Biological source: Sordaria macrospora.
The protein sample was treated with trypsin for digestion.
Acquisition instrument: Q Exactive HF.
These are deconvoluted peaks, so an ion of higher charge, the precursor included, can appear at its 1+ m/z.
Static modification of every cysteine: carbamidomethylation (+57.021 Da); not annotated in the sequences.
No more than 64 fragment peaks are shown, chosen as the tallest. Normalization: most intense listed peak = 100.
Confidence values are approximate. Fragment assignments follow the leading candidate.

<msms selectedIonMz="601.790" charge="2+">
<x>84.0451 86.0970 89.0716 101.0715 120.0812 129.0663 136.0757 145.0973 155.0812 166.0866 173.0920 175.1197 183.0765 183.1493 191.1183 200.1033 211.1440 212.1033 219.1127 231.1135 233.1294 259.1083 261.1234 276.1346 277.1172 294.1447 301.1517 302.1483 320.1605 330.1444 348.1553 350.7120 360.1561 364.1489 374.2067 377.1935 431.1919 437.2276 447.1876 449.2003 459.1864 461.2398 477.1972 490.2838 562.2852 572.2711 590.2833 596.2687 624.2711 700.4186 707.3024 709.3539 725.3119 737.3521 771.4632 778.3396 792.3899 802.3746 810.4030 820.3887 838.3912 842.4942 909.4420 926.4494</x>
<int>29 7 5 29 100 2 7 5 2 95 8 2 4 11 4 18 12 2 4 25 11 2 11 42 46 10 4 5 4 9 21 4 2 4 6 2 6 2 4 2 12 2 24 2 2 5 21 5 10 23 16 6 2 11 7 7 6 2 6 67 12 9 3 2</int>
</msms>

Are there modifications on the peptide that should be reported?
No reportable modification.

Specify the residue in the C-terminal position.
Phenylalanine (F)

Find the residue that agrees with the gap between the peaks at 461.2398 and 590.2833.
Taking the difference yields 129.0435, in agreement with glutamate (E), residue mass 129.0426.

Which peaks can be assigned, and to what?
imm E-H2O (84.0451), imm L/I (86.0970), imm Q (101.0715), imm F (120.0812), imm Y (136.0757), internal-TA-CO (145.0973), internal-TA-H2O (155.0812), y1 (166.0866), internal-TA (173.0920), a2 (183.1493), internal-AQ (200.1033), b2 (211.1440), internal-PY-CO (233.1294), internal-PY (261.1234), y2-H2O (276.1346), y2-NH3 (277.1172), y2 (294.1447), internal-TAQ (301.1517), internal-FTA-H2O (302.1483), internal-FTA (320.1605), y3-NH3 (348.1553), internal-SEF (364.1489), b3 (374.2067), y4-NH3 (449.2003), b4 (461.2398), internal-PYSE (477.1972), a5 (562.2852), b5-H2O (572.2711), b5 (590.2833), y5-NH3 (596.2687), internal-PYSEF (624.2711), a6 (709.3539), y6-NH3 (725.3119), b6 (737.3521), a7 (810.4030), b7-H2O (820.3887), b7 (838.3912), b8 (909.4420)

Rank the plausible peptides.
LPYSEFTAQF
Certainty: near certain

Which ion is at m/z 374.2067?
The ion at m/z 374.2067 is b3, corresponding to the first 3 residues (LPY), charge 1+.